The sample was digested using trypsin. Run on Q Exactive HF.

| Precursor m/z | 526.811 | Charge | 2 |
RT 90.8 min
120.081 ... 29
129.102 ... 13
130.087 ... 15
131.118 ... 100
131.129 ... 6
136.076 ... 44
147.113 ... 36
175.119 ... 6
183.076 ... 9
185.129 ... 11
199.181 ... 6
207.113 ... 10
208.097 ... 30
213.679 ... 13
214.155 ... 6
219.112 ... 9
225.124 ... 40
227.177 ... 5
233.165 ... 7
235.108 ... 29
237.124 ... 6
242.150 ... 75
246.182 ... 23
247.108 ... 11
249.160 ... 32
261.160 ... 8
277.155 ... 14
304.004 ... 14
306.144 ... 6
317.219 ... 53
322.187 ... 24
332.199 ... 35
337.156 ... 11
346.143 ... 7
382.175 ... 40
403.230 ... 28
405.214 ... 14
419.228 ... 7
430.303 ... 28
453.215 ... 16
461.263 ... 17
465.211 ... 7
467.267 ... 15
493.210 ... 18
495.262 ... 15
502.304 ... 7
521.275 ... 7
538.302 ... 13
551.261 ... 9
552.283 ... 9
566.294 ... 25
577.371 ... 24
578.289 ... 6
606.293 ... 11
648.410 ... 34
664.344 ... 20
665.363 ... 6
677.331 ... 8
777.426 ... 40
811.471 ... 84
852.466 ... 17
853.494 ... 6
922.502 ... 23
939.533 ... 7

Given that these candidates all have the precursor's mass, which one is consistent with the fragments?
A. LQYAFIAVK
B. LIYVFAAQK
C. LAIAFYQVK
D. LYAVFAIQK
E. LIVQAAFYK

A, namely LQYAFIAVK. b and y ion matches: 10 for A, 4 for B, 4 for C, 4 for D and 3 for E.

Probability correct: 0.99
Peak assignments: 120.081 is F immonium, 129.102 is y1-H2O, 130.087 is y1-NH3, 136.076 is Y immonium, 147.113 is y1, 185.129 is internal IA, 207.113 is internal YA-CO, 214.155 is a2, 219.112 is internal AF, 225.124 is b2-NH3, 233.165 is internal FI-CO, 235.108 is internal YA, 242.150 is b2, 246.182 is y2, 261.160 is internal FI, 317.219 is y3, 332.199 is internal AFI, 382.175 is internal YAF, 405.214 is b3, 430.303 is y4, 495.262 is internal YAFI, 577.371 is y5, 606.293 is b5-NH3, 648.410 is y6, 811.471 is y7, 922.502 is y8-NH3, 939.533 is y8